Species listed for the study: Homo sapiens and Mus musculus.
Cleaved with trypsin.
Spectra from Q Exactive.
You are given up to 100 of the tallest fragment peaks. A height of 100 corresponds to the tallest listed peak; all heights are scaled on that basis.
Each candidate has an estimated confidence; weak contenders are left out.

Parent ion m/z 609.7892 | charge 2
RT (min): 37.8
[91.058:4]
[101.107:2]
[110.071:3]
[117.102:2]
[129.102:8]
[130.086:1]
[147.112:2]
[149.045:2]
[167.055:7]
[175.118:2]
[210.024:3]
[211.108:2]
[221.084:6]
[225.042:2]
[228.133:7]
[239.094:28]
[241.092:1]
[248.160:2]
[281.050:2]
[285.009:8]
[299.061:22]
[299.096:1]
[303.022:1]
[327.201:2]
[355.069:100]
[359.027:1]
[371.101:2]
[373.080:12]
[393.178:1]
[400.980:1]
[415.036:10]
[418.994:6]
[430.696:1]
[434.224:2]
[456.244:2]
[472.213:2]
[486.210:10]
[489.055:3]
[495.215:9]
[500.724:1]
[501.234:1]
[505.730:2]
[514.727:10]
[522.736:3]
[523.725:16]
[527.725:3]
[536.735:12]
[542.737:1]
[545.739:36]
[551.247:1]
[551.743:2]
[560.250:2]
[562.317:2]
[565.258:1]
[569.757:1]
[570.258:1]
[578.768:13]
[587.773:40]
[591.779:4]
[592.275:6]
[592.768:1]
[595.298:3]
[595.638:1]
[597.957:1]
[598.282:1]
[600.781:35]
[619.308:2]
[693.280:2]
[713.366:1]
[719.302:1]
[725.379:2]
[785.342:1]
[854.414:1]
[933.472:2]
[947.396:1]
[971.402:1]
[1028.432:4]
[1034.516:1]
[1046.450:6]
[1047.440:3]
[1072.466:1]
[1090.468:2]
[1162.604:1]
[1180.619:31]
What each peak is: 147.112 [y1 +K]; 248.160 [y2 +T]; 434.224 [y4 +GE]; 562.317 [y5 +K]; 725.379 [y6 +Y]; 560.250 [y9^2 +QVE[+37.9469]]; 228.133 [b2 +VQ]; 327.201 [b3 +V]; 785.342 [b6 +E[+37.9469]YK]; 393.178 [b6^2]; 971.402 [b8 +GE]; 486.210 [b8^2]; 1072.466 [b9 +T]; 536.735 [b9^2]; 129.102 [y1-18]; 130.086 [y1-17]; 551.247 [y9-18^2]; 551.743 [y9-17^2]; 211.108 [b2-17]; 527.725 [b9-18^2]; 600.781 [prec-18^2]; 101.107 [immonium K]
Putative peptide: VQVEYKGETK plus a calcium ion in place of two protons (+37.947 Da), site not determined - more likely than not
Measured neutral mass: 1217.564 Da